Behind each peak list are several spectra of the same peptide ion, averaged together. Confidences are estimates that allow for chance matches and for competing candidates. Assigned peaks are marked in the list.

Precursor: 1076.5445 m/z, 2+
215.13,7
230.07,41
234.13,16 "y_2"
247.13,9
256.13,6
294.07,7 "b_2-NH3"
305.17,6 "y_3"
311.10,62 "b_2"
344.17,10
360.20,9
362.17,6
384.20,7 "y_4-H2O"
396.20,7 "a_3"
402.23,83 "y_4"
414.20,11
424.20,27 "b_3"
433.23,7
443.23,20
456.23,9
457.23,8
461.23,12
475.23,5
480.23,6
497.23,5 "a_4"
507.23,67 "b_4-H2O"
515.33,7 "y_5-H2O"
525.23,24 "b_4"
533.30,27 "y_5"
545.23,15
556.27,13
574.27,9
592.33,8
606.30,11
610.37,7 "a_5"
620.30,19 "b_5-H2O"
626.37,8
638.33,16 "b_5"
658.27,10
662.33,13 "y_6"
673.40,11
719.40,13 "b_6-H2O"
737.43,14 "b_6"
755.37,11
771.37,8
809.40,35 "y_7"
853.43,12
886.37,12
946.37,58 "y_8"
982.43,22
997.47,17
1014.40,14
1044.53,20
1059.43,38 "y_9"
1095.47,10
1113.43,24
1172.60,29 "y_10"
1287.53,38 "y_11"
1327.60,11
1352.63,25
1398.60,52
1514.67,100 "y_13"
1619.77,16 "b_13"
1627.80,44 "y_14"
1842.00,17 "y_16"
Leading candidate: YM(+15.99)LTIVQDILHFEMPASK
Reliability: 99%
Chemical formula: C98H154N22O28S2 | Calculated monoisotopic mass: 2151.0744 Da | Protein's organism: Rattus norvegicus | Residues whose order the peaks leave open: Y1-M2, S17-K18

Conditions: The sample originates from Rattus norvegicus. The experiment used CID for fragmentation. Fragment m/z values are accurate only to about 0.5.